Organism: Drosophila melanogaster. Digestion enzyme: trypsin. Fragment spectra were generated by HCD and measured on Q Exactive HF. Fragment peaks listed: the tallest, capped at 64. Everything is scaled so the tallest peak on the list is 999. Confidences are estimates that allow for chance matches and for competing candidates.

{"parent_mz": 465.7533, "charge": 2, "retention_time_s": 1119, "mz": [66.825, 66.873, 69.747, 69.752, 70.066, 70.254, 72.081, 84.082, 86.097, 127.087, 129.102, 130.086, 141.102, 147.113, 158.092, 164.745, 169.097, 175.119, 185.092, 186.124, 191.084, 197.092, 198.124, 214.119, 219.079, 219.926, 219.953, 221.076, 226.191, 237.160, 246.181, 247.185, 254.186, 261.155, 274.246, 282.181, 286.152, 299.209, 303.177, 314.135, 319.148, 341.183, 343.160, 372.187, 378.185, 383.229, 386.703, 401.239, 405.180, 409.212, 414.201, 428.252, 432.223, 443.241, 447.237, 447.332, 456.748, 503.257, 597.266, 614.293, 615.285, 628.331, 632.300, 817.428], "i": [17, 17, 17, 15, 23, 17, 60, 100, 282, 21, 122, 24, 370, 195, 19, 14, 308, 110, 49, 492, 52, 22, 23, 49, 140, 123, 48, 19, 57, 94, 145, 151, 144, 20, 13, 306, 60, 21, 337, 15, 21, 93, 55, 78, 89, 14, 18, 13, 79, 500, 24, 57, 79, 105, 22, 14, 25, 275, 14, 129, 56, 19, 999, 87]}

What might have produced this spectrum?
LK[Carbamidomethyl]EAEQR 90%

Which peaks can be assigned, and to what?
y1: 175.12
y2: 303.18
y3: 432.22
y4: 503.26
y5: 632.30
y6^2: 409.21
b2: 299.21
b3: 428.25
b5: 628.33
y1-NH3: 158.09
y2-NH3: 286.15
y5-H2O: 614.29
b2-NH3: 282.18
precursor-H2O^2: 456.75
immonium L/I: 86.10

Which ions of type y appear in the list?
y1, y2, y3, y4, y5 and y6.

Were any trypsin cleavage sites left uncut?
There are none.

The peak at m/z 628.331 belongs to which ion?
The m/z 628.331 peak is b5, meaning the first 5 residues (LKEAE), charge 1+.